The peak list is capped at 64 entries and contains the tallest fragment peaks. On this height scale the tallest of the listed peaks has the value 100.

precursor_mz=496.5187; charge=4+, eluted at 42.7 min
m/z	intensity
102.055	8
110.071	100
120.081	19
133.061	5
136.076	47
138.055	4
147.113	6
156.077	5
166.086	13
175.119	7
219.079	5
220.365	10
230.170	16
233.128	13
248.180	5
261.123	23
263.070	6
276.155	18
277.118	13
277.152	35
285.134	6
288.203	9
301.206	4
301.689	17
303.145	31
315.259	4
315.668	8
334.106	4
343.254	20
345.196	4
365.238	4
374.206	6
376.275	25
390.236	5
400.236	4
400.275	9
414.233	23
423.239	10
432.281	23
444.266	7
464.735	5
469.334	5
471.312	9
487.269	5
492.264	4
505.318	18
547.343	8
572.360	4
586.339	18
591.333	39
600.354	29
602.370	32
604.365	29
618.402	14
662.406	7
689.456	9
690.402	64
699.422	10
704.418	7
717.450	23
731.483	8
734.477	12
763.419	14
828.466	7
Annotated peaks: 376.275 is y1; 505.318 is y2; 602.370 is y3; 301.689 is y3 2+; 343.254 is b1; 471.312 is b2; 600.354 is b3; 763.419 is b4; 315.259 is a1; 572.360 is a3; 492.264 is precursor-NH3 4+; 334.106 is internal-AM[Oxidation]D; 102.055 is immonium E; 136.076 is immonium Y; 230.170 is cleaved tag
Peptide candidates:
  [TMT6plex]-IQEYLAAM[Oxidation]DTPEK[TMT6plex]: high
Mods: a TMT 6/10/11-plex tag on the N-terminus, oxidation on M8 and a TMT 6/10/11-plex tag on K13; Elemental formula: C82[13C]8H145N17[15N]2O28S; Share of listed intensity explained: 26%; Cleavages seen: 7 of 12; Observed mass: 1982.046 Da; Order taken from the database: L5-T10

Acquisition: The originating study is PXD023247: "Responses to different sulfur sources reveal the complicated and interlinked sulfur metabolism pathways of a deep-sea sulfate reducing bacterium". The sample is from Oceanidesulfovibrio marinus. A sulfate-reducing bacterium isolated from deep-sea cold seep sediment was grown in sulfate-reducing medium with different added sulfur sources (sulfate, thiosulfate, sulfite, sulfide) or incubated in situ at a cold seep versus the laboratory, and its proteome was compared by TMT-labelled quantitative proteomics. The runs are high-pH reverse-phase fractions of a pooled TMT-labelled peptide mixture. Experimental condition: run type: fraction series; strain: CS1; material: cells. Enzymatic digestion was performed using trypsin. Data were collected with HCD fragmentation on Q Exactive Plus.